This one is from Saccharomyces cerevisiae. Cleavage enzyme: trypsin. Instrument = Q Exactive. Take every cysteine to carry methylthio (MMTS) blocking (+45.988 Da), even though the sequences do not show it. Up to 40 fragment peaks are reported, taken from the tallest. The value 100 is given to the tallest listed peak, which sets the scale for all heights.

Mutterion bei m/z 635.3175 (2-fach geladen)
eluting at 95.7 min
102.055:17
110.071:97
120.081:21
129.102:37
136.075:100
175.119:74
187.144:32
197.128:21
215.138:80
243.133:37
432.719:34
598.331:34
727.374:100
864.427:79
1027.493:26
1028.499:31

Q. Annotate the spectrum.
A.
y1: 175.119
y4: 598.331
y5: 727.374
y6: 864.427
y6^2: 432.719
y7: 1027.493
b2: 243.133
a1: 102.055
a2: 215.138
imm(H): 110.071
imm(F): 120.081
imm(Y): 136.075
y7 M+1: 1028.499

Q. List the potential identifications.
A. EIYHELFYR (confidence 99%)

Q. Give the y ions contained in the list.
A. y1, y4, y5, y6 and y7.

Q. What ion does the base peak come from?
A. m/z 727.374 is y5: the last 5 residues (ELFYR), charge 1+.